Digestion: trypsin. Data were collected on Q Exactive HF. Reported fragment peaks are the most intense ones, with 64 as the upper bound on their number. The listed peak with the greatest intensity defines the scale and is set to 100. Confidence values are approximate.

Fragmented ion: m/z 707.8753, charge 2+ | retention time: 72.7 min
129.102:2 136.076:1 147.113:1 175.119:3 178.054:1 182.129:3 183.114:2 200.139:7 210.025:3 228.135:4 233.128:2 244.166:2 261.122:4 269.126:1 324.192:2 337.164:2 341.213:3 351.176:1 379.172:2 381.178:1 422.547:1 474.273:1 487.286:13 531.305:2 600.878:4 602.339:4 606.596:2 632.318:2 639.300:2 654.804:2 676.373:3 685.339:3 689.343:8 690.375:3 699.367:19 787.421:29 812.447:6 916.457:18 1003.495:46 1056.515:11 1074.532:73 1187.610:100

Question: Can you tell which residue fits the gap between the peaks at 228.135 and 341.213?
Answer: The spacing comes out at 113.078. That corresponds to leucine or isoleucine (L/I), residue mass 113.084.

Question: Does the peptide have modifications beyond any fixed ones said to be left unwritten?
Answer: No, none to report.

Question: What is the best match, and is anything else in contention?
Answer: QVIASEGQAGLWR
How sure: secure
Lower-ranked matches: none

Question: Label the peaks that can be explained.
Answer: y1 175.119 | a2 200.139 | b2 228.135 | b3-NH3 324.192 | b3 341.213 | y3 474.273 | y4 531.305 | y5 602.339 | b7 685.339 | prec-NH3 2+ 699.367 | y7 787.421 | y8 916.457 | y9 1003.495 | y10-H2O 1056.515 | y10 1074.532 | y11 1187.610

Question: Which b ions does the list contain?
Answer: b2, b3 and b7.